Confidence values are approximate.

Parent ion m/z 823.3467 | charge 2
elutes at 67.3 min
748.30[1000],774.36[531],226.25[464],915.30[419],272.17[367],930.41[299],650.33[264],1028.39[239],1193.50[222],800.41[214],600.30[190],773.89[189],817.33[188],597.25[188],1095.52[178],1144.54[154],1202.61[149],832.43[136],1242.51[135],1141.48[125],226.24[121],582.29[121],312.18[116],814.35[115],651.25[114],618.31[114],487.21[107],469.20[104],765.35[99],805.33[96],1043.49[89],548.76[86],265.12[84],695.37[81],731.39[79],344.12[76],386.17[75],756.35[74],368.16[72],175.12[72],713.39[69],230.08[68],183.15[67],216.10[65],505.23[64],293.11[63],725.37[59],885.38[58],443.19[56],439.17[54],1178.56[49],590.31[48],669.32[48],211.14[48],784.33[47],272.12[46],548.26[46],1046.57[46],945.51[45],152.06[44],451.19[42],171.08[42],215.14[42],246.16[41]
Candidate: AGSSTTLLS(+79.97)PPDS(+79.97)PR
ID confidence: very high
Modifications: phosphorylation on S9 and phosphorylation on S13; Formula: C62H106N18O30P2; Monoisotopic mass: 1644.6797 Da; Mass error: -0.5 ppm; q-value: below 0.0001; Stretches of unproven order: A1-S3, S4-T5, P11-D12
Annotation:
748.30[1000] <y6>,774.36[531] <precursor-H3PO4(2+)>,226.25[464] <?>,915.30[419] <y7>,272.17[367] <y2>,930.41[299] <y8-H3PO4>,650.33[264] <y6-H3PO4>,1028.39[239] <y8>,1193.50[222] <?>,800.41[214] <b9-H3PO4>,600.30[190] <b7-H2O>,773.89[189] <?>,817.33[188] <y7-H3PO4>,597.25[188] <?>,1095.52[178] <?>,1144.54[154] <y10-H3PO4>,1202.61[149] <?>,832.43[136] <?>,1242.51[135] <y10>,1141.48[125] <y9>,226.24[121] <?>,582.29[121] <?>,312.18[116] <?>,814.35[115] <precursor-H2O(2+)>,651.25[114] <y5>,618.31[114] <b7>,487.21[107] <b6-H2O>,469.20[104] <?>,765.35[99] <?>,805.33[96] <?>,1043.49[89] <y9-H3PO4>,548.76[86] <?>,265.12[84] <?>,695.37[81] <?>,731.39[79] <b8>,344.12[76] <?>,386.17[75] <b5-H2O>,756.35[74] <?>,368.16[72] <?>,175.12[72] <y1>,713.39[69] <b8-H2O>,230.08[68] <?>,183.15[67] <?>,216.10[65] <b3>,505.23[64] <b6>,293.11[63] <?>,725.37[59] <?>,885.38[58] <?>,443.19[56] <?>,439.17[54] <y3>,1178.56[49] <?>,590.31[48] <a7>,669.32[48] <?>,211.14[48] <?>,784.33[47] <?>,272.12[46] <?>,548.26[46] <?>,1046.57[46] <?>,945.51[45] <?>,152.06[44] <?>,451.19[42] <?>,171.08[42] <?>,215.14[42] <TL internal>,246.16[41] <?>

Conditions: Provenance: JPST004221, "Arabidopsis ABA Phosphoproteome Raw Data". Origin (species): Arabidopsis thaliana. The sample: strain: Col-0; genotype: wild type; material: root; treatment: abscisic acid (ABA); dose: 50 µM; time: 0 min; extract: phosphopeptide enrichment (HAMMOC). Proteolytic enzyme: trypsin. Acquisition details: instrument Q Exactive, fragmentation HCD.